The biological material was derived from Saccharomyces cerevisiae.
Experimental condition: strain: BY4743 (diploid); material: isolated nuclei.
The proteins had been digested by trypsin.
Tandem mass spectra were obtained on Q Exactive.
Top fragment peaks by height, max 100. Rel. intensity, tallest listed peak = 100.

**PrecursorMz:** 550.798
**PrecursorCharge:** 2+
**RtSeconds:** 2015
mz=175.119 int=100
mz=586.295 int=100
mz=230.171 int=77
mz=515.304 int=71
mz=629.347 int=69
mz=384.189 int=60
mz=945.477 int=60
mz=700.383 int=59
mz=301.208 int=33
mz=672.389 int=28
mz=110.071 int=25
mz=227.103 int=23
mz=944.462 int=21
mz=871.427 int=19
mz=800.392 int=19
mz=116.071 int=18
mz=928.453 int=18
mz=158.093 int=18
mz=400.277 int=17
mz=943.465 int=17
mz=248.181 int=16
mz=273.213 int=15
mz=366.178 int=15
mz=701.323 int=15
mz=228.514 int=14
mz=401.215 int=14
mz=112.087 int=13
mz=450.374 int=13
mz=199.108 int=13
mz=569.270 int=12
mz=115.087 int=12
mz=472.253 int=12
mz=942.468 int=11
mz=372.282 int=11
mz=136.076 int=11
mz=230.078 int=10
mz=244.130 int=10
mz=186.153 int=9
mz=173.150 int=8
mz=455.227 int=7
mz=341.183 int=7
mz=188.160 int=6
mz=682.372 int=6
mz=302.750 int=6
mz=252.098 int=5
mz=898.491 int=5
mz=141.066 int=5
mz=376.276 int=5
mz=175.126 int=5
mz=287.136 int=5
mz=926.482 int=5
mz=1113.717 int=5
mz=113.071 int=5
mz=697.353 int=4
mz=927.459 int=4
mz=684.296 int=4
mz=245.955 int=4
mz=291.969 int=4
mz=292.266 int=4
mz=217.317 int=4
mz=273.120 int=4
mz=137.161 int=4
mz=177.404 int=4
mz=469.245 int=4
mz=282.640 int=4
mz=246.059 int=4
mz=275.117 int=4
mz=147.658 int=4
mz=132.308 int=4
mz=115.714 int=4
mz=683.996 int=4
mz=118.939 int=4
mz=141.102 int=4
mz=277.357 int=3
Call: (+229.16)-AVDNAPER
Probability: 99%
Matched intensity: 65% | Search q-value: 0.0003 | Source protein: ATP-dependent DNA helicase RRM3 (RRM3, P38766) | Protein positions: 485-492 | Protein's organism: Saccharomyces cerevisiae | Measured neutral mass: 1099.581 Da
Annotation: 175.119 = y1 | 401.215 = y3 | 472.253 = y4 | 586.295 = y5 | 701.323 = y6 | 800.392 = y7 | 301.208 = b1 | 400.277 = b2 | 515.304 = b3 | 629.347 = b4 | 700.383 = b5 | 926.482 = b7 | 158.093 = y1-NH3 | 287.136 = y2-NH3 | 384.189 = y3-NH3 | 455.227 = y4-NH3 | 569.270 = y5-NH3 | 684.296 = y6-NH3 | 682.372 = b5-H2O | 273.213 = a1 | 372.282 = a2 | 672.389 = a5 | 199.108 = internal PE-CO | 227.103 = internal PE | 230.078 = internal DN | 112.087 = immonium R-NH3 | 230.171 = cleaved tag